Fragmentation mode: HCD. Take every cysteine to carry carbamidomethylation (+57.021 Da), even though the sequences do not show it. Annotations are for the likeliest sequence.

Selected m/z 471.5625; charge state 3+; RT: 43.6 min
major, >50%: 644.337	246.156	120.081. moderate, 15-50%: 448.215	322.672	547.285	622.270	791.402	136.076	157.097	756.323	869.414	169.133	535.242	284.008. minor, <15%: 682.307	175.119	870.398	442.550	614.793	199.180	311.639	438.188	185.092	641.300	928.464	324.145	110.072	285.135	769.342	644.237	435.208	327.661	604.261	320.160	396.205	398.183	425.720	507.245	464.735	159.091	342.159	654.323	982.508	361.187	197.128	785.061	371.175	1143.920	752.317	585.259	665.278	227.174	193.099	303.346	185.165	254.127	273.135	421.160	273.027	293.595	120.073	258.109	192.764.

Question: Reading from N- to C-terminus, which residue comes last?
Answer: It is arginine (R).

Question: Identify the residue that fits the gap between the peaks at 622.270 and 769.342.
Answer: The gap amounts to 147.072; the matching residue is phenylalanine (F) at residue mass 147.068.

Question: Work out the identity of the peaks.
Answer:
175.12	y1 +R
246.16	y2 +A
361.19	y3 +D
448.22	y4 +S
547.29	y5 +V
644.34	y6 +P
322.67	y6²⁺
791.40	y7 +F
396.21	y7²⁺
928.46	y8 +H
464.74	y8²⁺
614.79	y10²⁺ +NW
442.55	y11³⁺ +P
185.09	b2 +SP
622.27	b5 +NWH
311.64	b5²⁺
769.34	b6 +F
654.32	y11-H2O²⁺
604.26	b5-H2O
752.32	b6-NH3
157.10	a2
169.13	int. PV-CO
197.13	int. PV
285.14	int. HF
324.15	int. WH
398.18	int. PNW
438.19	int. NWH
535.24	int. PNWH
585.26	int. NWHF
682.31	int. PNWHF
110.07	imm. H
120.08	imm. F
159.09	imm. W

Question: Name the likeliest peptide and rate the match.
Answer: SPNWHFPVSDAR
Posterior probability: 0.99